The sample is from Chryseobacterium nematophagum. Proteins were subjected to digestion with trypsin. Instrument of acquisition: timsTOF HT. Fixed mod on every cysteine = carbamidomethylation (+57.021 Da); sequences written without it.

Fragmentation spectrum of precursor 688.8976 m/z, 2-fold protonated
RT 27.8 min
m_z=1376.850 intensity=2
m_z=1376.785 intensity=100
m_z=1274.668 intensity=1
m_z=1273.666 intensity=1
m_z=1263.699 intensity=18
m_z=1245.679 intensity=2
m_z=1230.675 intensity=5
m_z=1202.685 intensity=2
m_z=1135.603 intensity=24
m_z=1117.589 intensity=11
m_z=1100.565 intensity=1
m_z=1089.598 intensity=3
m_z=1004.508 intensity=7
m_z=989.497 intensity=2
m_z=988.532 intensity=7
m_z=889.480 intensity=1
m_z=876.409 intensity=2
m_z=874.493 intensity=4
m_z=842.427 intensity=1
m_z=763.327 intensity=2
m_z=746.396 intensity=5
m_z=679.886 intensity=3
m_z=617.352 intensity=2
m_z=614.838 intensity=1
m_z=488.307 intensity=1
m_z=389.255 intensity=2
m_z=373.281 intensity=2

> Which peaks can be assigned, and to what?
mz,ion
373.281,y3
488.307,y4
617.352,y5
746.396,y6
874.493,y7
988.532,y8
1135.603,y9
1263.699,y10
389.255,b3
889.480,b7
1004.508,b8
1117.589,b9
1230.675,b10
1245.679,y10-18
1100.565,b9-17
1089.598,a9
1202.685,a10
679.886,prec-18(2+)
1376.785,prec

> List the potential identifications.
{"IKFNKEEDLIK": "99%"}